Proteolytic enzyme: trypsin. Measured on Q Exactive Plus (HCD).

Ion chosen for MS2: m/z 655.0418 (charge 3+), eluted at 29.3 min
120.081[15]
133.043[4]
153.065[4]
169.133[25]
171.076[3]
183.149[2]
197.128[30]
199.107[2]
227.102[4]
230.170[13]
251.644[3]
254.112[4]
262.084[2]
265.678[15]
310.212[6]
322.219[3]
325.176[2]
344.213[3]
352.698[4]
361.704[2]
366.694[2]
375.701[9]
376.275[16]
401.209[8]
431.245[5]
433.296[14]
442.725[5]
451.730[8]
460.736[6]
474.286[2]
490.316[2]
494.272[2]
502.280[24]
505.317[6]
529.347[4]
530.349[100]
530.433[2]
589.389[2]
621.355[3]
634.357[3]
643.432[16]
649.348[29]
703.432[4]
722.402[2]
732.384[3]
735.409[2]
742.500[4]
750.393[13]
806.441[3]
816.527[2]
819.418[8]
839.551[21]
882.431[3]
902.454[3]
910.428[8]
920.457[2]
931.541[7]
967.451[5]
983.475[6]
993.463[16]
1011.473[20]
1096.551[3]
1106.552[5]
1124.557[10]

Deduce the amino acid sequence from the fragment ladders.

The neutral mass of the precursor (m/z 655.0418, 3+) is 1962.104 Da.

y series, C-terminal residue first, counted from water plus a proton (19.018):
y1 376.275: +357.257 = K(+229.16)
y2 433.296: +57.021 = G
y3 530.349: +97.053 = P
y4 643.432: +113.083 = L/I
y5 742.500: +99.068 = V
y6 839.551: +97.051 = P
What is left from the last y ion to MH+: 1123.56 = a stretch of undetermined residues

Beginning at a proton (1.007), read the b ions from the N-terminus:
b1 344.213: +343.206 = N with the terminal +229.16
b2 431.245: +87.032 = S
b3 502.280: +71.035 = A
b4 649.348: +147.068 = F
b5 750.393: +101.045 = T
b6 910.428: +160.035 = C(+57.02)
b7 1011.473: +101.045 = T
b8 1124.557: +113.084 = L/I

The match is the peptide [+229.1629]-NSAFTC[+57.0215]TLPVLPGK[+229.1629]. Its calculated mass is 1962.101 Da. The ladders do not distinguish L from I.

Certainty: confident, 99%
What each peak is: {"120.08": "imm F", "133.04": "imm C(cam)", "169.13": "PV-28 internal", "197.13": "PV internal", "230.17": "cleaved tag", "262.08": "TC[+57.0215] internal", "265.68": "y3^2", "310.21": "LPV internal", "322.22": "y4^2", "344.21": "b1", "376.28": "y1", "431.25": "b2", "433.30": "y2", "474.29": "a3", "502.28": "b3", "530.35": "y3", "621.36": "a4", "643.43": "y4", "649.35": "b4", "722.40": "a5", "732.38": "b5-18", "742.50": "y5", "750.39": "b5", "839.55": "y6", "882.43": "a6", "910.43": "b6", "983.48": "a7", "993.46": "b7-18", "1011.47": "b7", "1106.55": "b8-18", "1124.56": "b8"}